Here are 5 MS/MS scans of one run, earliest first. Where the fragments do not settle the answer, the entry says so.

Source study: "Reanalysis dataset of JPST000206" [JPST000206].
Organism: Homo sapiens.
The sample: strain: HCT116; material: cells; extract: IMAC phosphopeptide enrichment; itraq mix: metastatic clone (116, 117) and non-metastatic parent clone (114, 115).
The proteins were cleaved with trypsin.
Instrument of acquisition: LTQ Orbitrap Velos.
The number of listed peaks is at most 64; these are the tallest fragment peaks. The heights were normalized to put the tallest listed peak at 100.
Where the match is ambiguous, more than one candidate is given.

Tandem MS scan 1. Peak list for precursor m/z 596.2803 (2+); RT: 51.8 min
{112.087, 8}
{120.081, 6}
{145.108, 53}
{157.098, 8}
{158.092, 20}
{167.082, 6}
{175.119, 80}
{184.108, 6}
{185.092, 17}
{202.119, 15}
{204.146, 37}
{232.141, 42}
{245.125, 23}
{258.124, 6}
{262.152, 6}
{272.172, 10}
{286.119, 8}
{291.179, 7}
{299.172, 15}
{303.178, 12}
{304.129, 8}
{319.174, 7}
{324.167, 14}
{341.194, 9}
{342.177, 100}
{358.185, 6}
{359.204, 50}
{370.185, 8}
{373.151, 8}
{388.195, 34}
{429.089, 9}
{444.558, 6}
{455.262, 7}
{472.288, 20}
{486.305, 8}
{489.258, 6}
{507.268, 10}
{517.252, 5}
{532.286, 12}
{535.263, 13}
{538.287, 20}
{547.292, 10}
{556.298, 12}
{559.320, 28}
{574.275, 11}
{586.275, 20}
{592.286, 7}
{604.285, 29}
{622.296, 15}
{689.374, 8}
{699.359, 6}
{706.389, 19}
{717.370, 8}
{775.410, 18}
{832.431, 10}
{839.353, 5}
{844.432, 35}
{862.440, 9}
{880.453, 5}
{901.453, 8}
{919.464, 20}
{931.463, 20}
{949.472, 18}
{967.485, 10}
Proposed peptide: (itraq4)-SSS(ph)FSLPSR - confident, 98%
Explained intensity: 63%
Protein: Protein FAM53B (FAM53B, Q14153)
Peak annotations:
{112.087, 8} [imm. R-NH3]
{120.081, 6} [imm. F]
{145.108, 53} [intact tag]
{157.098, 8} [internal-PS-CO]
{158.092, 20} [y1-NH3]
{167.082, 6} [internal-PS-H2O]
{175.119, 80} [y1]
{184.108, 6} [unassigned]
{185.092, 17} [internal-PS]
{202.119, 15} [unassigned]
{204.146, 37} [a1]
{232.141, 42} [b1]
{245.125, 23} [y2-NH3]
{258.124, 6} [unassigned]
{262.152, 6} [y2]
{272.172, 10} [unassigned]
{286.119, 8} [unassigned]
{291.179, 7} [a2]
{299.172, 15} [unassigned]
{303.178, 12} [unassigned]
{304.129, 8} [unassigned]
{319.174, 7} [b2]
{324.167, 14} [unassigned]
{341.194, 9} [y3-H2O]
{342.177, 100} [y3-NH3]
{358.185, 6} [unassigned]
{359.204, 50} [y3]
{370.185, 8} [unassigned]
{373.151, 8} [unassigned]
{388.195, 34} [b3-H3PO4]
{429.089, 9} [unassigned]
{444.558, 6} [unassigned]
{455.262, 7} [y4-NH3]
{472.288, 20} [y4]
{486.305, 8} [unassigned]
{489.258, 6} [unassigned]
{507.268, 10} [unassigned]
{517.252, 5} [unassigned]
{532.286, 12} [unassigned]
{535.263, 13} [b4-H3PO4]
{538.287, 20} [unassigned]
{547.292, 10} [parent-H3PO4^2]
{556.298, 12} [unassigned]
{559.320, 28} [y5]
{574.275, 11} [unassigned]
{586.275, 20} [unassigned]
{592.286, 7} [unassigned]
{604.285, 29} [unassigned]
{622.296, 15} [b5-H3PO4]
{689.374, 8} [unassigned]
{699.359, 6} [unassigned]
{706.389, 19} [y6]
{717.370, 8} [unassigned]
{775.410, 18} [y7-H3PO4]
{832.431, 10} [b7-H3PO4]
{839.353, 5} [unassigned]
{844.432, 35} [unassigned]
{862.440, 9} [y8-H3PO4]
{880.453, 5} [unassigned]
{901.453, 8} [unassigned]
{919.464, 20} [b8-H3PO4]
{931.463, 20} [unassigned]
{949.472, 18} [unassigned]
{967.485, 10} [unassigned]

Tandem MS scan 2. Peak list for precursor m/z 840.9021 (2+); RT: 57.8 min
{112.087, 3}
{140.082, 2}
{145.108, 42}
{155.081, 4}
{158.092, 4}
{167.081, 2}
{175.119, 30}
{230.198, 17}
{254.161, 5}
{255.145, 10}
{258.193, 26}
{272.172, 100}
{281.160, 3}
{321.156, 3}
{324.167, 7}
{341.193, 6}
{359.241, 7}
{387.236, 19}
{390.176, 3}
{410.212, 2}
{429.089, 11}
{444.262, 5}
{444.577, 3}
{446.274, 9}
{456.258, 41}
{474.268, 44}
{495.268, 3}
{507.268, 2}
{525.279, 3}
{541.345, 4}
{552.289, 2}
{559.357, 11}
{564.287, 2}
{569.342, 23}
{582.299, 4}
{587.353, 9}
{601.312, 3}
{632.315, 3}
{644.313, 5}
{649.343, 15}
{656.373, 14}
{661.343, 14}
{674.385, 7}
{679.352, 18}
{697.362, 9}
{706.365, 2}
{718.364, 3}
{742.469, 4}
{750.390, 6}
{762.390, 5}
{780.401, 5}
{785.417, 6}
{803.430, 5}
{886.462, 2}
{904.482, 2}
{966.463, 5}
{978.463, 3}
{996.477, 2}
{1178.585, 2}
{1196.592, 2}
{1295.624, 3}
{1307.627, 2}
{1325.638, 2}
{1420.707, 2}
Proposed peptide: (itraq4)-LESLSETPGPSS(ph)PR - confident, 98%
Explained intensity: 77%
Protein: Rho guanine nucleotide exchange factor 5 (ARHGEF5, Q12774)
Peak annotations:
{112.087, 3} [imm. R-NH3]
{140.082, 2} [unassigned]
{145.108, 42} [intact tag]
{155.081, 4} [internal-PG]
{158.092, 4} [y1-NH3]
{167.081, 2} [unassigned]
{175.119, 30} [y1]
{230.198, 17} [a1]
{254.161, 5} [y2-H2O]
{255.145, 10} [y2-NH3]
{258.193, 26} [b1]
{272.172, 100} [y2]
{281.160, 3} [unassigned]
{321.156, 3} [unassigned]
{324.167, 7} [unassigned]
{341.193, 6} [y3-H3PO4]
{359.241, 7} [a2]
{387.236, 19} [b2]
{390.176, 3} [unassigned]
{410.212, 2} [unassigned]
{429.089, 11} [unassigned]
{444.262, 5} [unassigned]
{444.577, 3} [unassigned]
{446.274, 9} [a3]
{456.258, 41} [b3-H2O]
{474.268, 44} [b3]
{495.268, 3} [unassigned]
{507.268, 2} [unassigned]
{525.279, 3} [y5-H3PO4]
{541.345, 4} [unassigned]
{552.289, 2} [unassigned]
{559.357, 11} [a4]
{564.287, 2} [unassigned]
{569.342, 23} [b4-H2O]
{582.299, 4} [y6-H3PO4]
{587.353, 9} [b4]
{601.312, 3} [unassigned]
{632.315, 3} [unassigned]
{644.313, 5} [unassigned]
{649.343, 15} [unassigned]
{656.373, 14} [b5-H2O]
{661.343, 14} [unassigned]
{674.385, 7} [b5]
{679.352, 18} [y7-H3PO4]
{697.362, 9} [unassigned]
{706.365, 2} [unassigned]
{718.364, 3} [unassigned]
{742.469, 4} [unassigned]
{750.390, 6} [unassigned]
{762.390, 5} [unassigned]
{780.401, 5} [y8-H3PO4]
{785.417, 6} [b6-H2O]
{803.430, 5} [b6]
{886.462, 2} [b7-H2O]
{904.482, 2} [b7]
{966.463, 5} [unassigned]
{978.463, 3} [unassigned]
{996.477, 2} [y10-H3PO4]
{1178.585, 2} [unassigned]
{1196.592, 2} [y12-H3PO4]
{1295.624, 3} [unassigned]
{1307.627, 2} [unassigned]
{1325.638, 2} [y13-H3PO4]
{1420.707, 2} [unassigned]

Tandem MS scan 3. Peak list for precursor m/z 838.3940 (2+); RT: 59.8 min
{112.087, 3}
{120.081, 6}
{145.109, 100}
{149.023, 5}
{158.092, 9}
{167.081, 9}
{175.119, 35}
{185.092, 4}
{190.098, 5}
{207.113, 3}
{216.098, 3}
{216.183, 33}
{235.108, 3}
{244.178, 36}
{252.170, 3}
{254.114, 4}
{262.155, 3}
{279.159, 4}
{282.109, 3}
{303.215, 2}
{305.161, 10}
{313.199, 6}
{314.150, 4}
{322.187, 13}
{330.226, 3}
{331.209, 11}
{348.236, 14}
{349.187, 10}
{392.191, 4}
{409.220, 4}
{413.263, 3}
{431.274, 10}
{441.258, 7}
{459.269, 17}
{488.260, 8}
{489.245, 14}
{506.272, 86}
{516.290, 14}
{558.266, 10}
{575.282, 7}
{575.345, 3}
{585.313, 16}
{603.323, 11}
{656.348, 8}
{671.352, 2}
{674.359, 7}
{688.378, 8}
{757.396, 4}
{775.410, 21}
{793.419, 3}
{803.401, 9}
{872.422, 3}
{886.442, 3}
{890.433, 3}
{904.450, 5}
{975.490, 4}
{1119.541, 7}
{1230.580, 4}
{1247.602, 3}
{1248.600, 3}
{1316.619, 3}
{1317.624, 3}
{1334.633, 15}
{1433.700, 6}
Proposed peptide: (itraq4)-VSQGSAESLS(ph)PSFR - confident, 98%
Explained intensity: 84%
Protein: Inactive tyrosine-protein kinase PRAG1 (PRAG1, Q86YV5)
Peak annotations:
{112.087, 3} [imm. R-NH3]
{120.081, 6} [imm. F]
{145.109, 100} [intact tag]
{149.023, 5} [unassigned]
{158.092, 9} [y1-NH3]
{167.081, 9} [internal-PS-H2O]
{175.119, 35} [y1]
{185.092, 4} [internal-PS]
{190.098, 5} [unassigned]
{207.113, 3} [internal-SF-CO]
{216.098, 3} [internal-SQ]
{216.183, 33} [a1]
{235.108, 3} [internal-SF]
{244.178, 36} [b1]
{252.170, 3} [unassigned]
{254.114, 4} [unassigned]
{262.155, 3} [unassigned]
{279.159, 4} [unassigned]
{282.109, 3} [unassigned]
{303.215, 2} [a2]
{305.161, 10} [y2-NH3]
{313.199, 6} [b2-H2O]
{314.150, 4} [unassigned]
{322.187, 13} [y2]
{330.226, 3} [unassigned]
{331.209, 11} [b2]
{348.236, 14} [unassigned]
{349.187, 10} [unassigned]
{392.191, 4} [y3-NH3]
{409.220, 4} [y3]
{413.263, 3} [unassigned]
{431.274, 10} [a3]
{441.258, 7} [b3-H2O]
{459.269, 17} [b3]
{488.260, 8} [y4-H2O]
{489.245, 14} [y4-NH3]
{506.272, 86} [y4]
{516.290, 14} [b4]
{558.266, 10} [unassigned]
{575.282, 7} [unassigned]
{575.345, 3} [unassigned]
{585.313, 16} [b5-H2O]
{603.323, 11} [b5]
{656.348, 8} [b6-H2O]
{671.352, 2} [unassigned]
{674.359, 7} [b6]
{688.378, 8} [y6-H3PO4]
{757.396, 4} [unassigned]
{775.410, 21} [y7-H3PO4]
{793.419, 3} [unassigned]
{803.401, 9} [b7]
{872.422, 3} [b8-H2O]
{886.442, 3} [unassigned]
{890.433, 3} [b8]
{904.450, 5} [y8-H3PO4]
{975.490, 4} [y9-H3PO4]
{1119.541, 7} [y11-H3PO4]
{1230.580, 4} [unassigned]
{1247.602, 3} [y12-H3PO4]
{1248.600, 3} [y12-H3PO4+i]
{1316.619, 3} [unassigned]
{1317.624, 3} [unassigned]
{1334.633, 15} [y13-H3PO4]
{1433.700, 6} [unassigned]

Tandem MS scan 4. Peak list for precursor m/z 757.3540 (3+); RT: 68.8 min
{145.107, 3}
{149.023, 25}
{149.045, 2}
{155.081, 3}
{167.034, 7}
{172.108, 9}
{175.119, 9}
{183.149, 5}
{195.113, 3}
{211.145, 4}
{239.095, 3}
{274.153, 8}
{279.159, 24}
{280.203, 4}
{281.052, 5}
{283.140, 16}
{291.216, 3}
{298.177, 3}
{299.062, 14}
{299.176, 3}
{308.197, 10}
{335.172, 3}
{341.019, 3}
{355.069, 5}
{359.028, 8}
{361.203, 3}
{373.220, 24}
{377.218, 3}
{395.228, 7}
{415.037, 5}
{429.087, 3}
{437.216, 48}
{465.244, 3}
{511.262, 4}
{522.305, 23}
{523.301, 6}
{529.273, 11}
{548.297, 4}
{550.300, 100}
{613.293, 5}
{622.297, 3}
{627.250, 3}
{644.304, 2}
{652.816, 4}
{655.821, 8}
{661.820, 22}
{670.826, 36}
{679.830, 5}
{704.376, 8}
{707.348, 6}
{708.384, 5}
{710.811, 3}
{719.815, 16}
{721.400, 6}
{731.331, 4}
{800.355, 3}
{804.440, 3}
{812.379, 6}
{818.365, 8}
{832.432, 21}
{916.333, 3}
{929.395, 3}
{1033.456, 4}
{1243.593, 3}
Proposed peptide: (itraq4)-EYIPGQPPLSQSSDSS(ph)PTR - leaning, 80% / (itraq4)-EYIPGQPPLSQSSDS(ph)SPTR - doubtful, 20%
Protein: Bifunctional glutamate/proline--tRNA ligase (EPRS1, P07814)
Peak annotations for the first candidate:
{145.107, 3} [intact tag]
{149.023, 25} [unassigned]
{149.045, 2} [unassigned]
{155.081, 3} [internal-PG]
{167.034, 7} [unassigned]
{172.108, 9} [unassigned]
{175.119, 9} [y1]
{183.149, 5} [internal-IP-CO]
{195.113, 3} [internal-PP]
{211.145, 4} [internal-IP]
{239.095, 3} [unassigned]
{274.153, 8} [b1]
{279.159, 24} [unassigned]
{280.203, 4} [unassigned]
{281.052, 5} [unassigned]
{283.140, 16} [internal-PGQ]
{291.216, 3} [unassigned]
{298.177, 3} [internal-PLS]
{299.062, 14} [unassigned]
{299.176, 3} [unassigned]
{308.197, 10} [internal-PPL]
{335.172, 3} [unassigned]
{341.019, 3} [unassigned]
{355.069, 5} [unassigned]
{359.028, 8} [unassigned]
{361.203, 3} [unassigned]
{373.220, 24} [y3]
{377.218, 3} [unassigned]
{395.228, 7} [internal-PPLS]
{415.037, 5} [unassigned]
{429.087, 3} [unassigned]
{437.216, 48} [b2]
{465.244, 3} [unassigned]
{511.262, 4} [unassigned]
{522.305, 23} [a3]
{523.301, 6} [a3+i]
{529.273, 11} [y5-H3PO4]
{548.297, 4} [unassigned]
{550.300, 100} [b3]
{613.293, 5} [unassigned]
{622.297, 3} [y12-H3PO4^2]
{627.250, 3} [y5]
{644.304, 2} [y6-H3PO4]
{652.816, 4} [unassigned]
{655.821, 8} [unassigned]
{661.820, 22} [unassigned]
{670.826, 36} [y13-H3PO4^2]
{679.830, 5} [unassigned]
{704.376, 8} [b5]
{707.348, 6} [unassigned]
{708.384, 5} [unassigned]
{710.811, 3} [y13-H2O^2]
{719.815, 16} [y13^2]
{721.400, 6} [unassigned]
{731.331, 4} [y7-H3PO4]
{800.355, 3} [unassigned]
{804.440, 3} [a6]
{812.379, 6} [unassigned]
{818.365, 8} [y8-H3PO4]
{832.432, 21} [b6]
{916.333, 3} [y8]
{929.395, 3} [unassigned]
{1033.456, 4} [y10-H3PO4]
{1243.593, 3} [y12-H3PO4]

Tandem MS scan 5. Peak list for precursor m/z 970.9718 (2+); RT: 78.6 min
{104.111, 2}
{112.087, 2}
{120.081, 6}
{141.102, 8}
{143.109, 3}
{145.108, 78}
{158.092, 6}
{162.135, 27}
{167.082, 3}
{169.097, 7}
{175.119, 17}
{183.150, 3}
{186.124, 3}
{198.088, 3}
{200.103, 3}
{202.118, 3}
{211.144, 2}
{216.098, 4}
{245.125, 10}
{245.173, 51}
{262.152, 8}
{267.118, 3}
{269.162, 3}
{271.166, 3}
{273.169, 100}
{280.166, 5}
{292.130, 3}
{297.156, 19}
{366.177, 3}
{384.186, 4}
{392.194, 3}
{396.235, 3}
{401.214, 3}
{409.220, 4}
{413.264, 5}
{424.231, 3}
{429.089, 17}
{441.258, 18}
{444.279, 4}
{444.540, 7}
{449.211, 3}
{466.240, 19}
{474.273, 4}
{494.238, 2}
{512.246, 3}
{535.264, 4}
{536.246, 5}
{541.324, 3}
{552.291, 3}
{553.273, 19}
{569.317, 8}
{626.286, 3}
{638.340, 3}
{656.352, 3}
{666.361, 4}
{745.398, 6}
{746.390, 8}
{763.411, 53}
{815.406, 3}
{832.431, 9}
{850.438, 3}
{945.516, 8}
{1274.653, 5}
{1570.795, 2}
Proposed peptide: (itraq4)-QPAQSQNLS(ph)PLSGFSR - confident, 99%
Explained intensity: 84%
Protein: Cingulin (CGN, Q9P2M7)
Peak annotations:
{104.111, 2} [unassigned]
{112.087, 2} [imm. R-NH3]
{120.081, 6} [imm. F]
{141.102, 8} [internal-PA-CO]
{143.109, 3} [unassigned]
{145.108, 78} [intact tag]
{158.092, 6} [y1-NH3]
{162.135, 27} [unassigned]
{167.082, 3} [unassigned]
{169.097, 7} [internal-PA]
{175.119, 17} [y1]
{183.150, 3} [internal-PL-CO]
{186.124, 3} [unassigned]
{198.088, 3} [internal-QS-H2O]
{200.103, 3} [internal-AQ]
{202.118, 3} [unassigned]
{211.144, 2} [internal-PL]
{216.098, 4} [internal-QS]
{245.125, 10} [y2-NH3]
{245.173, 51} [a1]
{262.152, 8} [y2]
{267.118, 3} [unassigned]
{269.162, 3} [unassigned]
{271.166, 3} [unassigned]
{273.169, 100} [b1]
{280.166, 5} [unassigned]
{292.130, 3} [internal-SGF]
{297.156, 19} [internal-PAQ]
{366.177, 3} [unassigned]
{384.186, 4} [internal-PAQS]
{392.194, 3} [y3-NH3]
{396.235, 3} [unassigned]
{401.214, 3} [unassigned]
{409.220, 4} [y3]
{413.264, 5} [a3]
{424.231, 3} [b3-NH3]
{429.089, 17} [unassigned]
{441.258, 18} [b3]
{444.279, 4} [unassigned]
{444.540, 7} [unassigned]
{449.211, 3} [y4-NH3]
{466.240, 19} [y4]
{474.273, 4} [unassigned]
{494.238, 2} [unassigned]
{512.246, 3} [internal-PAQSQ]
{535.264, 4} [y5-H2O]
{536.246, 5} [y5-NH3]
{541.324, 3} [a4]
{552.291, 3} [b4-NH3]
{553.273, 19} [y5]
{569.317, 8} [b4]
{626.286, 3} [internal-PAQSQN]
{638.340, 3} [b5-H2O]
{656.352, 3} [b5]
{666.361, 4} [y6]
{745.398, 6} [y7-H2O]
{746.390, 8} [y7-NH3]
{763.411, 53} [y7]
{815.406, 3} [unassigned]
{832.431, 9} [y8-H3PO4]
{850.438, 3} [unassigned]
{945.516, 8} [y9-H3PO4]
{1274.653, 5} [y12-H3PO4]
{1570.795, 2} [y15-H3PO4]